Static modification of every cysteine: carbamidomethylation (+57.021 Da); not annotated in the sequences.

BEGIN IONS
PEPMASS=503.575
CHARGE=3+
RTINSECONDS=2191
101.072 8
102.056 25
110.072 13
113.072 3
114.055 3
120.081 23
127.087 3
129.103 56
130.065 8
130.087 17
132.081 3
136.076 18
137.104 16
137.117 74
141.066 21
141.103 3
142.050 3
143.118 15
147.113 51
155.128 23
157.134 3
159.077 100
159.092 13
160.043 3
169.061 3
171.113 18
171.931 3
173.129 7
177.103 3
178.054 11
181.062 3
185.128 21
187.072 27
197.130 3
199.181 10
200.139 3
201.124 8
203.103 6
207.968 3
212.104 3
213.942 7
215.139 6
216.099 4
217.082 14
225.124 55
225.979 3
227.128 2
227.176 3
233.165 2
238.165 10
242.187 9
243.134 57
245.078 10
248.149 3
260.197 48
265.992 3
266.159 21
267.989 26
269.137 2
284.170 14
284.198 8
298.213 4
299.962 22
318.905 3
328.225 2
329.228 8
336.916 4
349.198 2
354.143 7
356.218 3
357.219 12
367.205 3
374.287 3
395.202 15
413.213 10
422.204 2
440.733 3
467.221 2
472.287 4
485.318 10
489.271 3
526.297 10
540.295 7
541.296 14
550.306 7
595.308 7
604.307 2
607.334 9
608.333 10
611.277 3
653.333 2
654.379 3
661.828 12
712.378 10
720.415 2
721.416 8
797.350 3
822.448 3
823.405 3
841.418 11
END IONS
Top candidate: DADETK(+8)EWIEEK(+8) 99%
Bonds covered: 8 of 11; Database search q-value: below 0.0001; Protein: Spectrin alpha chain, non-erythrocytic 1 (SPTAN1, Q13813); Protein positions: 1241-1252; Observed mass: 1507.703 Da; Residues the ladder does not order: D1-A2, D3-T5
Peak identities: y1 at 155.128, y2 at 284.170, y3 at 413.213, y4 at 526.297, y5 at 712.378, y6 at 841.418, y7^2+ at 489.271, y10^2+ at 661.828, b2 at 187.072, b7 at 797.350, y1-18 at 137.117, y2-18 at 266.159, y3-18 at 395.202, y6-18 at 823.405, y9-18^2+ at 595.308, b2-18 at 169.061, a2 at 159.077, imm E at 102.056, imm W at 159.092

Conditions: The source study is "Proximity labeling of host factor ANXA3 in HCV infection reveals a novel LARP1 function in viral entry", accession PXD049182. SILAC-labeled Huh7.5 cells, biotin labeling, streptavidin pull-down of mixed light/heavy lysates, SDS-PAGE and in-gel trypsin digestion; nanoAcquity C18 60 min gradient, Q Exactive DDA top15 HCD. Recorded for this sample: organism: Homo sapiens; hepatitis C virus; strain: Huh7.5; material: cell lysate streptavidin pull-down; extract: biotinylated proteins, streptavidin enrichment, in-gel trypsin digest. Peptides were produced with trypsin as the protease. The spectra come from Q Exactive, and fragmentation was by HCD.